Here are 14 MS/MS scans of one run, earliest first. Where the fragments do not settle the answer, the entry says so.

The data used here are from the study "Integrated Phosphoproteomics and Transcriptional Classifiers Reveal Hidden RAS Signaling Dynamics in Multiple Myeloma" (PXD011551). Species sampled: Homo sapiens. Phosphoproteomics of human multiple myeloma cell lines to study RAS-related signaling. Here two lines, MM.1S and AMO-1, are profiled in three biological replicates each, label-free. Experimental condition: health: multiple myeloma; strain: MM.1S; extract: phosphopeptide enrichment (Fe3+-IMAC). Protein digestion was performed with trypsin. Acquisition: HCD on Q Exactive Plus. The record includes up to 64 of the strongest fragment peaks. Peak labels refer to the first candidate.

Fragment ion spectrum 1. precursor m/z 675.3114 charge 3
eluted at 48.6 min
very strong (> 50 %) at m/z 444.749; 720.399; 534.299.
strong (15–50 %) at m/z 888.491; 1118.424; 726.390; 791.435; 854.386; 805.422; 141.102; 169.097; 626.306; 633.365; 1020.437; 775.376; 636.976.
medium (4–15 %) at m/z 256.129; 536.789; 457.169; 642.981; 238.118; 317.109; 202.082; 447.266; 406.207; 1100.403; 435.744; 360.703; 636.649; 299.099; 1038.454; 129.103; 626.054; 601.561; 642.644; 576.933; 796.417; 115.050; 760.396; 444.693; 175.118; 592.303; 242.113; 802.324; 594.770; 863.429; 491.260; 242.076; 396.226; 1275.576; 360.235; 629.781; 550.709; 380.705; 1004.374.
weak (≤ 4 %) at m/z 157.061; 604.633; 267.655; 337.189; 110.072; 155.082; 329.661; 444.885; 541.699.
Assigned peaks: 360.235 [y3]; 447.266 [y4]; 534.299 [y5]; 267.655 [y5^2]; 633.365 [y6]; 720.399 [y7]; 360.703 [y7^2]; 791.435 [y8]; 396.226 [y8^2]; 888.491 [y9]; 444.749 [y9^2]; 536.789 [y11^2]; 775.376 [y15^2]; 115.050 [b2]; 202.082 [b3]; 317.109 [b4]; 129.103 [y1-H2O]; 435.744 [y9-H2O^2]; 726.390 [y15-H3PO4^2]; 805.422 [y17-H3PO4^2]; 299.099 [b4-H2O]; 457.169 [b6-H2O]; 1038.454 [b12-H3PO4]; 1118.424 [b12-H2O]; 642.644 [precursor-H3PO4^3]; 141.102 [int(PA-CO)]; 169.097 [int(PA)]; 238.118 [int(GTP-H2O)]; 256.129 [int(GTP)]; 642.981 [precursor-H3PO4^3 13C]
Sequence: GGSDGTPRGS[+79.9663]PSPASVSSGRK [secure]
Mods: phosphorylation on S10
Bond coverage: 12 of 20
Taxon: Homo sapiens
Neutral mass: 2022.912 Da

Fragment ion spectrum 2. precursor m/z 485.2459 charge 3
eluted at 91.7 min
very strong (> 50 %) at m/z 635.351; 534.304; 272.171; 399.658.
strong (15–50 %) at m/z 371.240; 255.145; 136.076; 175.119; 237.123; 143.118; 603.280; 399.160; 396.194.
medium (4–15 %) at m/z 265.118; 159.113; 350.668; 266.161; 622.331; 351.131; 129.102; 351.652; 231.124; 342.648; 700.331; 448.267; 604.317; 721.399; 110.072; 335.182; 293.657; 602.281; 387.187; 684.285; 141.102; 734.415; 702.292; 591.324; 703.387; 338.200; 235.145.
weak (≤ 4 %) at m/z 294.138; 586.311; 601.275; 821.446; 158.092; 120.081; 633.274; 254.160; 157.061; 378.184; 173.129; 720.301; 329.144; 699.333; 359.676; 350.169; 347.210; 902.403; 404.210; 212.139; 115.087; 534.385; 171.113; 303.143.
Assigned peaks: 175.119 [y1]; 272.171 [y2]; 371.240 [y3]; 534.304 [y4]; 635.351 [y5]; 734.415 [y6]; 821.446 [y7]; 266.161 [b2]; 633.274 [b5]; 720.301 [b6]; 158.092 [y1-NH3]; 254.160 [y2-H2O]; 255.145 [y2-NH3]; 335.182 [b3-H3PO4]; 448.267 [b4-H3PO4]; 622.331 [b6-H3PO4]; 702.292 [b6-H2O]; 351.652 [b6-H2O^2]; 721.399 [b7-H3PO4]; 591.324 [b11-H3PO4^2]; 237.123 [int(TY-CO)]; 265.118 [int(TY)]; 110.072 [immonium H]; 136.076 [immonium Y]
Sequence: KHS[+79.9663]LSSVTYVPR [probable]; else KHSLS[+79.9663]SVTYVPR [outside chance]
The fragments leave the site open.
Mods: phosphorylation on S3
Bond coverage: 8 of 11
Taxon: Homo sapiens
Neutral mass: 1452.716 Da

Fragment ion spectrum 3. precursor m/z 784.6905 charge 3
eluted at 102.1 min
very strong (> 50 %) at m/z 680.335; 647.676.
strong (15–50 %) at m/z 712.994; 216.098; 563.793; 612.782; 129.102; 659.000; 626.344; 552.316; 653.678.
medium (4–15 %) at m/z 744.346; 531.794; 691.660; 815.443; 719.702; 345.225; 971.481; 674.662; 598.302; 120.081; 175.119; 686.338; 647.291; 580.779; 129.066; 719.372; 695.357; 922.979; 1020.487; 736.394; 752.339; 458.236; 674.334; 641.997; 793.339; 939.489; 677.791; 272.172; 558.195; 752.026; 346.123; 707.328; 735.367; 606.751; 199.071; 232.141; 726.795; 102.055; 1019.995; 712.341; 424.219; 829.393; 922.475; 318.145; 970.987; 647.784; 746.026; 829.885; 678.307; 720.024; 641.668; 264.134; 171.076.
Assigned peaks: 175.119 [y1]; 232.141 [y2]; 345.225 [y3]; 612.782 [y11^2]; 793.339 [y14^2]; 712.994 [y19^3]; 216.098 [b2]; 563.793 [y11-H3PO4^2]; 580.779 [y11-CH4SO^2]; 647.291 [y12-H3PO4^2]; 744.346 [y14-H3PO4^2]; 971.481 [y18-H3PO4^2]; 1019.995 [y19-H3PO4^2]; 199.071 [b2-NH3]; 424.219 [b8-NH3^2]; 686.338 [b13-H3PO4^2]; 752.026 [precursor-H3PO4^3]; 552.316 [int(PPTQK)]
Sequence: TNPPTQKPPS[+79.9663]PPM[+15.9949]S[+79.9663]GRGTLGR [uncertain]; else TNPPTQKPPS[+79.9663]PPM[+15.9949]SGRGT[+79.9663]LGR [outside chance]
The fragments leave the site open.
Taxon: Homo sapiens
Neutral mass: 2351.050 Da

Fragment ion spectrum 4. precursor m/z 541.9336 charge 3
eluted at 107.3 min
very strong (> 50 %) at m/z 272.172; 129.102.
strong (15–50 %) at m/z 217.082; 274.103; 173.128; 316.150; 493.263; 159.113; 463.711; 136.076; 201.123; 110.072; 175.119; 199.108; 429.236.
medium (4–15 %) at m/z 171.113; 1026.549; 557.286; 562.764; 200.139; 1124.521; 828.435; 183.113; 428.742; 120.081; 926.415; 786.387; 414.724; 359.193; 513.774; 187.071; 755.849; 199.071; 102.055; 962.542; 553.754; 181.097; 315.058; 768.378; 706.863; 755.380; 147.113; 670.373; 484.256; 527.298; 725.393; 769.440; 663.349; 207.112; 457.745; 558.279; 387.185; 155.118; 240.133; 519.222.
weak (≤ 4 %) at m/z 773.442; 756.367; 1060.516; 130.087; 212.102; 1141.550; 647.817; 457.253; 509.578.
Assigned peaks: 175.119 [y1]; 272.172 [y2]; 926.415 [y7]; 463.711 [y7^2]; 1124.521 [y9]; 562.764 [y9^2]; 647.817 [y11^2]; 755.849 [y13^2]; 201.123 [b2]; 387.185 [b4]; 828.435 [y7-H3PO4]; 414.724 [y7-H3PO4^2]; 1026.549 [y9-H3PO4]; 1060.516 [y9-CH4SO]; 513.774 [y9-H3PO4^2]; 553.754 [y9-H2O^2]; 663.349 [y12-H3PO4^2]; 706.863 [y13-H3PO4^2]; 183.113 [b2-H2O]; 173.128 [a2]; 359.193 [a4]; 274.103 [int(SEG)]; 102.055 [immonium E]
Sequence: ISEGLPTPTKM[+15.9949]T[+79.9663]PR [probable]; else ISEGLPTPT[+79.9663]KM[+15.9949]TPR [outside chance]
The fragments leave the site open.
Mods: oxidation on M11 and phosphorylation on T12
Bond coverage: 8 of 13
Taxon: Homo sapiens
Neutral mass: 1622.779 Da

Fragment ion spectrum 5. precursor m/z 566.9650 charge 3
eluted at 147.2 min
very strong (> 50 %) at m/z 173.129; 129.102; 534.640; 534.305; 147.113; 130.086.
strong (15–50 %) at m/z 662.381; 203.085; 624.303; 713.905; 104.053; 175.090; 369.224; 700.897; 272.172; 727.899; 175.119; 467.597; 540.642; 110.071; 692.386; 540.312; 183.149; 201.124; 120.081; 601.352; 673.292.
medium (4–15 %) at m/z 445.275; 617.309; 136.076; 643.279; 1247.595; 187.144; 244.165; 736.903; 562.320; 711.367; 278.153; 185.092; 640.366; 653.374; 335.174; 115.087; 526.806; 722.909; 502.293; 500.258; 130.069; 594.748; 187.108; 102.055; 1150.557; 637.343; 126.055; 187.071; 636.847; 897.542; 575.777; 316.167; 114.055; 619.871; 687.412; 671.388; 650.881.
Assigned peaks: 147.113 [y1]; 278.153 [y2]; 335.174 [y3]; 500.258 [y12^3]; 201.124 [b2]; 711.367 [b12^2]; 129.102 [y1-H2O]; 130.086 [y1-NH3]; 700.897 [y12-H3PO4^2]; 445.275 [b8-H3PO4^2]; 526.806 [b9-H3PO4^2]; 617.309 [b10-H2O^2]; 662.381 [b12-H3PO4^2]; 727.899 [b13-H3PO4^2]; 173.129 [a2]; 534.305 [precursor-H3PO4^3]; 104.053 [immonium M]; 136.076 [immonium Y]; 534.640 [precursor-H3PO4^3 13C]
Sequence: SLPLRRPS[+79.9663]YTLGMK [probable]
Mods: phosphorylation on S8
Bond coverage: 4 of 13
Taxon: Homo sapiens
Neutral mass: 1697.873 Da

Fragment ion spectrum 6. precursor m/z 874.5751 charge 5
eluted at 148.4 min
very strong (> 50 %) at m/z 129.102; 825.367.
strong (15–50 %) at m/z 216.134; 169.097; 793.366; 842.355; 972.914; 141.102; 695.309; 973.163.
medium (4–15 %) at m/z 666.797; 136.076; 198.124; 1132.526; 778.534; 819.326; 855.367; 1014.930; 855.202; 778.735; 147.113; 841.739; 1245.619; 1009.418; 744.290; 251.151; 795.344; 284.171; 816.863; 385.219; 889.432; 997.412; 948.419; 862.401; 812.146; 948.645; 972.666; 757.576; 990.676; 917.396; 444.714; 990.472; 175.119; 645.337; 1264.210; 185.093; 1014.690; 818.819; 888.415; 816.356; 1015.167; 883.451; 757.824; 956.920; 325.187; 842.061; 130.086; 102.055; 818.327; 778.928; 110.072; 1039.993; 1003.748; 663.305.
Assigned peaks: 147.113 [y1]; 284.171 [y2]; 385.219 [y3]; 645.337 [y5]; 888.415 [y7]; 444.714 [y7^2]; 744.290 [y12^2]; 216.134 [b2]; 1132.526 [b12]; 1245.619 [b13]; 129.102 [y1-H2O]; 130.086 [y1-NH3]; 666.797 [y11-H3PO4^2]; 695.309 [y12-H3PO4^2]; 795.344 [y14-H3PO4^2]; 198.124 [b2-H2O]; 102.055 [immonium E]; 110.072 [immonium H]; 136.076 [immonium Y]
Sequence: SKPAPSESAGYGIPLKDGDEKT[+79.9663]DEEAEGPYS[+79.9663]DNEM[+15.9949]LTHK [favoured]; else SKPAPS[+79.9663]ESAGYGIPLKDGDEKTDEEAEGPYS[+79.9663]DNEM[+15.9949]LTHK [outside chance]; else SKPAPSES[+79.9663]AGYGIPLKDGDEKTDEEAEGPYS[+79.9663]DNEM[+15.9949]LTHK [outside chance]
The fragments leave the site open.
Taxon: Homo sapiens
Neutral mass: 4367.839 Da

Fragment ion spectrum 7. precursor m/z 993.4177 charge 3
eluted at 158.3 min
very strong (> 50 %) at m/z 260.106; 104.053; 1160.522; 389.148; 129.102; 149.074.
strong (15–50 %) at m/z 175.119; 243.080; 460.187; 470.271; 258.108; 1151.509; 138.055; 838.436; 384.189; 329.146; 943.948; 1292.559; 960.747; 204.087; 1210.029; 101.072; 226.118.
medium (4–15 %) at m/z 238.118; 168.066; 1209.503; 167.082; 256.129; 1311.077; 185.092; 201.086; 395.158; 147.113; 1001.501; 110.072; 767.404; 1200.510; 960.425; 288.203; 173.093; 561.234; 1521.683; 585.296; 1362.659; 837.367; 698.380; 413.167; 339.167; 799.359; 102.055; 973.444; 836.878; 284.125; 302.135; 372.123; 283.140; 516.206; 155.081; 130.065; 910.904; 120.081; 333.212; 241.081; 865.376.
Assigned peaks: 147.113 [y1]; 333.212 [y3]; 470.271 [y4]; 585.296 [y5]; 698.380 [y6]; 865.376 [y7]; 1209.503 [y21^2]; 260.106 [b2]; 389.148 [b3]; 460.187 [b4]; 561.234 [b5]; 129.102 [y1-H2O]; 767.404 [y7-H3PO4]; 838.436 [y8-H3PO4]; 1001.501 [y9-H3PO4]; 1292.559 [y11-H3PO4]; 1521.683 [y13-H3PO4]; 1160.522 [y21-H3PO4^2]; 1200.510 [y21-H2O^2]; 1311.077 [y24-H3PO4^2]; 243.080 [b2-NH3]; 372.123 [b3-NH3]; 960.747 [precursor-H3PO4^3]; 155.081 [int(AT-H2O)]; 167.082 [int(PS-H2O)]; 173.093 [int(AT)]; 185.092 [int(PS)]; 201.086 [int(EA)]; 238.118 [int(PSA-H2O)]; 256.129 [int(PSA)]; 258.108 [int(QE)]; 284.125 [int(EAT-H2O)]; 302.135 [int(EAT)]; 329.146 [int(QEA)]; 384.189 [int(PSAQ)]; 101.072 [immonium Q]; 102.055 [immonium E]; 104.053 [immonium M]; 110.072 [immonium H]
Sequence: MQEATPSAQATNETQMC[+57.0215]YAS[+79.9663]LDHSVK [secure]
Mods: carbamidomethylation on C17 and phosphorylation on S20
Bond coverage: 10 of 25
Taxon: Homo sapiens
Neutral mass: 2977.231 Da

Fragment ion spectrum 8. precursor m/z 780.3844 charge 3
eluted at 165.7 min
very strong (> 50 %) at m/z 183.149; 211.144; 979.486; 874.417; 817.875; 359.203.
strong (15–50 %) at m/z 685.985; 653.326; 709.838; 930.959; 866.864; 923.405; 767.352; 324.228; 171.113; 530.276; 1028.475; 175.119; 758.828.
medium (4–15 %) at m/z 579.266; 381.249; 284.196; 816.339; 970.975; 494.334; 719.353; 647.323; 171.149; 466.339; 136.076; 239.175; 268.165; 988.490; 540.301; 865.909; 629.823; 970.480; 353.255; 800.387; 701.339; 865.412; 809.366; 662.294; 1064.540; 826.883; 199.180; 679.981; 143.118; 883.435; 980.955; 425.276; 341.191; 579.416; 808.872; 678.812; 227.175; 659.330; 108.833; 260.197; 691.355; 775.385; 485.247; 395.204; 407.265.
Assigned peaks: 175.119 [y1]; 359.203 [y3]; 579.266 [y10^2]; 678.812 [y12^2]; 758.828 [y13^2]; 816.339 [y14^2]; 866.864 [y15^2]; 923.405 [y16^2]; 1028.475 [y18^2]; 685.985 [y18^3]; 171.113 [b2]; 284.196 [b3]; 381.249 [b4]; 494.334 [b5]; 341.191 [y3-H2O]; 485.247 [y5-H3PO4]; 719.353 [y7-H3PO4]; 530.276 [y10-H3PO4^2]; 629.823 [y12-H3PO4^2]; 709.838 [y13-H3PO4^2]; 767.352 [y14-H3PO4^2]; 817.875 [y15-H3PO4^2]; 874.417 [y16-H3PO4^2]; 930.959 [y17-H3PO4^2]; 979.486 [y18-H3PO4^2]; 1064.540 [y20-H3PO4^2]; 143.118 [a2]; 353.255 [a4]; 466.339 [a5]; 183.149 [int(LP-CO)]; 199.180 [int(LL-CO)]; 211.144 [int(LP)]; 227.175 [int(LL)]; 268.165 [int(GLP)]; 324.228 [int(LPL)]; 425.276 [int(PLLT)]; 540.301 [int(PLLTD)]
Sequence: LGLPLLTDC[+57.0215]AQPSRPHGS[+79.9663]PSR [secure]
Mods: carbamidomethylation on C9 and phosphorylation on S18
Bond coverage: 11 of 20
Taxon: Homo sapiens
Neutral mass: 2338.131 Da

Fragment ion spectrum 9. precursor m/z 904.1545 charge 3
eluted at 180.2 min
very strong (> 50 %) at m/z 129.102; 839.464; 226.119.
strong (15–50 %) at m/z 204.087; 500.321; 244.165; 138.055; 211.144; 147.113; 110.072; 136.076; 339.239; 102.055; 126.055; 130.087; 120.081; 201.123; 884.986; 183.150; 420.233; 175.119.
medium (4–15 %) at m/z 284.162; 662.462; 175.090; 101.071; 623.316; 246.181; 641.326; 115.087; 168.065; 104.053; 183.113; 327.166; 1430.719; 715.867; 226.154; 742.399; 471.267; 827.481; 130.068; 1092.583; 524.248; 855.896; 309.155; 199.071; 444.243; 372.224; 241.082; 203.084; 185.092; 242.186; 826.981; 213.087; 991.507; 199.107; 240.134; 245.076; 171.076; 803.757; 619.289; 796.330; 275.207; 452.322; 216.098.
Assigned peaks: 147.113 [y1]; 244.165 [y2]; 372.224 [y3]; 742.399 [y7]; 839.464 [y8]; 420.233 [y8^2]; 1430.719 [y13]; 715.867 [y13^2]; 884.986 [y16^2]; 1092.583 [y20^2]; 803.757 [y22^3]; 201.123 [b2]; 129.102 [y1-H2O]; 130.087 [y1-NH3]; 226.154 [y2-H2O]; 183.113 [b2-H2O]; 284.162 [b3-H2O]; 309.155 [int(TPQ-H2O)]; 327.166 [int(TPQ)]; 339.239 [int(PIK)]; 452.322 [int(IKPL)]; 641.326 [int(PQTNTV)]; 662.462 [int(PIKPLI)]; 101.071 [immonium Q]
Sequence: ISTPQTNTVPIKPLIS[+79.9663]TPPVSSQPK [uncertain]; else ISTPQTNTVPIKPLIST[+79.9663]PPVSSQPK [outside chance]
The fragments leave the site open.
Taxon: Homo sapiens
Neutral mass: 2709.442 Da

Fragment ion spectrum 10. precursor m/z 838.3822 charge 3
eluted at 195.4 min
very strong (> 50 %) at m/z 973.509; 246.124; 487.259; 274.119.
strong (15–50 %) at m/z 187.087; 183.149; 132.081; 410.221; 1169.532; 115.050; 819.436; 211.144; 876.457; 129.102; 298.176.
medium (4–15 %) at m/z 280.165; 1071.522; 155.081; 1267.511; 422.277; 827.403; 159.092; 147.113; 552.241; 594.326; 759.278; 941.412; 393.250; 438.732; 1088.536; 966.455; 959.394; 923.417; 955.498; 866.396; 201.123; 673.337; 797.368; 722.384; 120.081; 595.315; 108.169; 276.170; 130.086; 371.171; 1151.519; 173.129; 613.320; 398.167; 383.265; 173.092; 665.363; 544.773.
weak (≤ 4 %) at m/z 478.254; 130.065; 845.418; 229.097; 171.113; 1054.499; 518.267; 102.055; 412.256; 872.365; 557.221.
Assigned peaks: 147.113 [y1]; 422.277 [y3]; 594.326 [y5]; 665.363 [y6]; 722.384 [y7]; 819.436 [y8]; 410.221 [y8^2]; 876.457 [y9]; 438.732 [y9^2]; 973.509 [y10]; 487.259 [y10^2]; 1088.536 [y11]; 544.773 [y11^2]; 673.337 [y14^2]; 274.119 [b2]; 371.171 [b3]; 129.102 [y1-H2O]; 130.086 [y1-NH3]; 955.498 [y10-H2O]; 478.254 [y10-H2O^2]; 866.396 [y18-H3PO4^2]; 966.455 [y20-H3PO4^2]; 246.124 [a2]; 155.081 [int(PG)]; 171.113 [int(GL)]; 173.129 [int(LS-CO)]; 183.149 [int(PL-CO)]; 201.123 [int(LS)]; 211.144 [int(PL)]; 276.170 [int(FK)]; 280.165 [int(PLS-H2O)]; 298.176 [int(PLS)]; 398.167 [int(PGAGD)]; 120.081 [immonium F]; 159.092 [immonium W]
Sequence: SWPLSIS[+79.9663]DSDSGLDPGPGAGDFKK [uncertain]; else SWPLSISDS[+79.9663]DSGLDPGPGAGDFKK [outside chance]; else SWPLS[+79.9663]ISDSDSGLDPGPGAGDFKK [outside chance]; else SWPLSISDSDS[+79.9663]GLDPGPGAGDFKK [outside chance]
The fragments leave the site open.
Taxon: Homo sapiens
Neutral mass: 2512.125 Da

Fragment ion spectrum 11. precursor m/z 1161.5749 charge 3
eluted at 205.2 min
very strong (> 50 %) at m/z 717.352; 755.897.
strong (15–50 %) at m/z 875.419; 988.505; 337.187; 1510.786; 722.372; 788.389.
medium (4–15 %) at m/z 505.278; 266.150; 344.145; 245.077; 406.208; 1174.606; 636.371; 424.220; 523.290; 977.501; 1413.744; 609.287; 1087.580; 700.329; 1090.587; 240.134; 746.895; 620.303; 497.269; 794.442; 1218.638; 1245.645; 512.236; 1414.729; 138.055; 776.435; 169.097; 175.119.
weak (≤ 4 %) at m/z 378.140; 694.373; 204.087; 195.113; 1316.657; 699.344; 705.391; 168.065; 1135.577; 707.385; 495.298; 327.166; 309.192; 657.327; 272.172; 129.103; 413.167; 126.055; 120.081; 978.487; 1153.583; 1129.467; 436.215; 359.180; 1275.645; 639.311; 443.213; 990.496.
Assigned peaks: 175.119 [y1]; 436.215 [y4]; 620.303 [y6]; 717.352 [y7]; 359.180 [y7^2]; 788.389 [y8]; 875.419 [y9]; 988.505 [y10]; 1087.580 [y11]; 1174.606 [y12]; 1245.645 [y13]; 1413.744 [y15]; 1510.786 [y16]; 755.897 [y16^2]; 245.077 [b2]; 344.145 [b3]; 443.213 [b4]; 699.344 [y7-H2O]; 700.329 [y7-NH3]; 746.895 [y16-H2O^2]; 512.236 [b5-H3PO4]; 609.287 [b6-H3PO4]; 722.372 [b7-H3PO4]; 977.501 [b10-H3PO4]; 1090.587 [b11-H3PO4]; 1218.638 [b12-H3PO4]; 169.097 [int(AP)]; 195.113 [int(PP)]; 240.134 [int(PAA)]; 266.150 [int(APP)]; 327.166 [int(PAAS)]; 337.187 [int(APPA)]; 378.140 [int(S[+79.9663]PL)]; 424.220 [int(PPAAS)]; 497.269 [int(PSALQ)]; 523.290 [int(PPAASV)]
Sequence: DEVVS[+79.9663]PLPSALQGPSGSLSAPPAASVISAPPSSSSR [probable]; else DEVVSPLPS[+79.9663]ALQGPSGSLSAPPAASVISAPPSSSSR [outside chance]
The fragments leave the site open.
Mods: phosphorylation on S5
Bond coverage: 15 of 35
Taxon: Homo sapiens
Neutral mass: 3481.703 Da

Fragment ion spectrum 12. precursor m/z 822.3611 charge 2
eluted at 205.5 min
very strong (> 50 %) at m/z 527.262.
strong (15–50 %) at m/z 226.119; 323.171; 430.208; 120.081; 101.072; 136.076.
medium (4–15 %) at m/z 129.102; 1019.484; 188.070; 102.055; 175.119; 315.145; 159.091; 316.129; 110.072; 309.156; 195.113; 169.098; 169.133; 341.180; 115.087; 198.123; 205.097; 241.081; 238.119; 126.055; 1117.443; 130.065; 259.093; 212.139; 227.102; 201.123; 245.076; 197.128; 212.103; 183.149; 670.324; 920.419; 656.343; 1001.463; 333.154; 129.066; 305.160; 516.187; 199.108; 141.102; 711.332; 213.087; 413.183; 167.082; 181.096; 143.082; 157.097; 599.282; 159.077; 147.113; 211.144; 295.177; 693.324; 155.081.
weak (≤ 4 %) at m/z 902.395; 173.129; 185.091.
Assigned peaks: 205.097 [y1]; 333.154 [y2]; 430.208 [y3]; 527.262 [y4]; 169.098 [b2]; 226.119 [b3]; 315.145 [y2-H2O]; 316.129 [y2-NH3]; 413.183 [y3-NH3]; 309.156 [b4-H3PO4]; 670.324 [b7-H3PO4]; 920.419 [b9-H3PO4]; 1019.484 [b10-H3PO4]; 141.102 [a2]; 198.123 [a3]; 155.081 [int(PG)]; 169.133 [int(VP-CO)]; 181.096 [int(PT-H2O)]; 195.113 [int(PP)]; 197.128 [int(VP)]; 199.108 [int(PT)]; 323.171 [int(PPQ)]; 711.332 [int(PTYSYV)]; 101.072 [immonium Q]; 136.076 [immonium Y]; 159.091 [immonium W]
Sequence: APGT[+79.9663]PTYSYVPPQW [uncertain]; else APGTPTYS[+79.9663]YVPPQW [outside chance]; else APGTPT[+79.9663]YSYVPPQW [outside chance]
The fragments leave the site open.
Taxon: Homo sapiens
Neutral mass: 1642.708 Da

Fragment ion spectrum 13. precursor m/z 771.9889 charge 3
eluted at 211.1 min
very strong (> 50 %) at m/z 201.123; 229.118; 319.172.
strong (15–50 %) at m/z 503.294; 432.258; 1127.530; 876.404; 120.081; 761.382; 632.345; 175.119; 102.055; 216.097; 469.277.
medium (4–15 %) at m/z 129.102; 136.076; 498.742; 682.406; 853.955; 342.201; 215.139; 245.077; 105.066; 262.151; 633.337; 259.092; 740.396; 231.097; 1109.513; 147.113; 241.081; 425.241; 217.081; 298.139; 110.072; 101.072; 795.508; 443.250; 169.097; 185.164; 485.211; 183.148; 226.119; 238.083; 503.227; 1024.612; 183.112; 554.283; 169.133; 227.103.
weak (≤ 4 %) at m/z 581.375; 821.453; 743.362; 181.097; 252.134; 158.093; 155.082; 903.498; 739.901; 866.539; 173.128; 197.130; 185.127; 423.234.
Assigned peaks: 175.119 [y1]; 262.151 [y2]; 319.172 [y3]; 432.258 [y4]; 503.294 [y5]; 761.382 [y7]; 876.404 [y8]; 229.118 [b2]; 342.201 [b3]; 443.250 [b4]; 158.093 [y1-NH3]; 743.362 [y7-H2O]; 425.241 [b4-H2O]; 554.283 [b5-H2O]; 201.123 [a2]; 185.127 [int(AL)]; 197.130 [int(LT-H2O)]; 215.139 [int(LT)]; 217.081 [int(DE-CO)]; 231.097 [int(TE)]; 241.081 [int(EE-H2O)]; 245.077 [int(DE)]; 259.092 [int(EE)]; 101.072 [immonium Q]; 102.055 [immonium E]; 120.081 [immonium F]
Sequence: DLLTEGQS[+79.9663]FSS[+79.9663]LDEEALGSR [uncertain]; else DLLTEGQS[+79.9663]FS[+79.9663]SLDEEALGSR [outside chance]; else DLLTEGQSFS[+79.9663]S[+79.9663]LDEEALGSR [outside chance]
The fragments leave the site open.
Taxon: Homo sapiens
Neutral mass: 2312.945 Da

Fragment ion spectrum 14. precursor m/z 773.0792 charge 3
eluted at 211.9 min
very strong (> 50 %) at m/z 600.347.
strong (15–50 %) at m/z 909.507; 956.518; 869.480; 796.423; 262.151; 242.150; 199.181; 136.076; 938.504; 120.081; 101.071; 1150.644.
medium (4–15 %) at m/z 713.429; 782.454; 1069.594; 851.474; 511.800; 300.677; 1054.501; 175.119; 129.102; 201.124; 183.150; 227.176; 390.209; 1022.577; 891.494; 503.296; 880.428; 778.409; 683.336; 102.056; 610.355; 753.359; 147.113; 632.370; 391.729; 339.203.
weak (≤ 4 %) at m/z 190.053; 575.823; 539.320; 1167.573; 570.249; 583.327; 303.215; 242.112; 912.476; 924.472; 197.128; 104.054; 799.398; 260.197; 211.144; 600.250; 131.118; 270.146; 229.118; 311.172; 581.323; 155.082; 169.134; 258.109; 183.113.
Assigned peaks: 175.119 [y1]; 262.151 [y2]; 390.209 [y3]; 503.296 [y4]; 600.347 [y5]; 300.677 [y5^2]; 713.429 [y6]; 880.428 [y7]; 1054.501 [y9]; 1167.573 [y10]; 227.176 [b2]; 539.320 [b6]; 610.355 [b7]; 796.423 [b9]; 909.507 [b10]; 1022.577 [b11]; 1150.644 [b12]; 583.327 [y5-NH3]; 782.454 [y7-H3PO4]; 391.729 [y7-H3PO4^2]; 869.480 [y8-H3PO4]; 956.518 [y9-H3PO4]; 1069.594 [y10-H3PO4]; 778.409 [b9-H2O]; 891.494 [b10-H2O]; 199.181 [a2]; 155.082 [int(GP)]; 183.113 [int(LS-H2O)]; 183.150 [int(LP-CO)]; 201.124 [int(LS)]; 211.144 [int(LP)]; 229.118 [int(DI)]; 242.112 [int(GPS)]; 242.150 [int(LQ)]; 258.109 [int(AAD)]; 339.203 [int(PLQ)]; 101.071 [immonium Q]
Sequence: LLGPSAAADILQLSSS[+79.9663]LPLQSR [secure]
Mods: phosphorylation on S16
Bond coverage: 15 of 21
Taxon: Homo sapiens
Neutral mass: 2316.216 Da